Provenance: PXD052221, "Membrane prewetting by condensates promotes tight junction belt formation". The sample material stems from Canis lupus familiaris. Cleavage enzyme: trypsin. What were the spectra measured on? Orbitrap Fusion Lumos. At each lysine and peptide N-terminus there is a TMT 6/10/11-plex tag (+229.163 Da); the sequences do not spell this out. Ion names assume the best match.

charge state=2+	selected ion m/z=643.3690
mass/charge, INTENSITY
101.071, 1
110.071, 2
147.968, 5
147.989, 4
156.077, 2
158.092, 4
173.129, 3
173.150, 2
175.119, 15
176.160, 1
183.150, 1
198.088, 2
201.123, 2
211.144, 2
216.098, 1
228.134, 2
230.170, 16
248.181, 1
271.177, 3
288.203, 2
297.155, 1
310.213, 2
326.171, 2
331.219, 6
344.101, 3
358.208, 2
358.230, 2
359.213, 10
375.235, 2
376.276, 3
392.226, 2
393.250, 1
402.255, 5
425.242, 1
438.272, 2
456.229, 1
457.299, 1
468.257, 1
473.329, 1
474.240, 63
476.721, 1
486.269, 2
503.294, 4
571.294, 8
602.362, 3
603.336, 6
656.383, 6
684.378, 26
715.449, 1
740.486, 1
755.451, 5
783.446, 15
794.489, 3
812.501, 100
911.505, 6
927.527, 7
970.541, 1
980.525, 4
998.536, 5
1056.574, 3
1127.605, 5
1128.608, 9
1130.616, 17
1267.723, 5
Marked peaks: 812.50 y7; 474.24 b2; 684.38 b4; 230.17 tag ion; 175.12 y1; 783.45 b5; 359.21 b1; 571.29 b3; 927.53 y8; 911.51 b6; 331.22 a1; 656.38 a4; 998.54 b7; 755.45 a5; 158.09 y1-NH3; 980.53 b7-H2O; 503.29 y4; 271.18 y2-NH3; 794.49 y7-H2O; 173.13 internal SL-CO; 602.36 y5; 375.24 y3; 288.20 y2; 438.27 internal PLVQ; 486.27 y4-NH3; 211.14 internal PL; 358.23 y6 2+; 310.21 internal PLV; 228.13 internal VQ; 326.17 internal DPL; 358.21 y3-NH3; 201.12 internal SL; 198.09 internal QS-H2O; 425.24 internal DPLV; 715.45 y6; 970.54 a7; 183.15 internal PL-CO; 456.23 b2-H2O; 216.10 internal QS; 101.07 Q immonium
Ranking:
* EDPLVQSLR [confident, 99%]
Theoretical neutral mass: 1284.7241 Da
Backbone bonds with an ion: 8 of 8
Source protein: Terpene cyclase/mutase family member (LSS, A0A8C0TB38)
Protein's organism: Canis lupus
Order taken from the database: none